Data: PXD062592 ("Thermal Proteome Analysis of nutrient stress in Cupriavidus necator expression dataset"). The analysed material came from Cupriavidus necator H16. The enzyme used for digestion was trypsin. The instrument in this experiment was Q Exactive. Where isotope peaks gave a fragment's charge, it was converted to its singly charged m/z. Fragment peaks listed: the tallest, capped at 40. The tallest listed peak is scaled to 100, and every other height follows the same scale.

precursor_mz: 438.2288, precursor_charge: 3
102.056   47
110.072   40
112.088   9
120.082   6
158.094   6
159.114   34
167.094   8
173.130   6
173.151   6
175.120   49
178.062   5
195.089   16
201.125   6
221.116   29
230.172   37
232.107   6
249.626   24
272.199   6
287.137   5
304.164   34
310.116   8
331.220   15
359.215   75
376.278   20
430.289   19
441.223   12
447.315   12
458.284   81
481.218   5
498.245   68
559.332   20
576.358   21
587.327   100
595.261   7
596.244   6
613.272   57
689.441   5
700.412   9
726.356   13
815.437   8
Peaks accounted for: y1 175.120; y2 304.164; y3 441.223; y3 2+ 221.116; y4 498.245; y4 2+ 249.626; y5 613.272; y6 726.356; b1 359.215; b2 458.284; b3 587.327; b4 700.412; b5 815.437; y1-NH3 158.094; y2-NH3 287.137; y4-NH3 481.218; y5-H2O 595.261; y5-NH3 596.244; a1 331.220; a2 430.289; a3 559.332; GH-CO internal 167.094; GH internal 195.089; DGH internal 310.116; E immonium 102.056; H immonium 110.072; R-NH3 immonium 112.088; tag ion 230.172
Likeliest peptide: [TMT6plex]-EVELDGHER [almost certain, 99%]
Modifications: a TMT 6/10/11-plex tag on the N-terminus | Elemental formula: C52[13C]4H90N15[15N]O20 | Error: +1.8 ppm | Share of listed intensity explained: 86% | Bonds covered: 8 of 8 | Protein: Succinate dehydrogenase iron-sulfur subunit (sdhB, Q0K8G0) | Species: Cupriavidus necator | Stretches of unproven order: none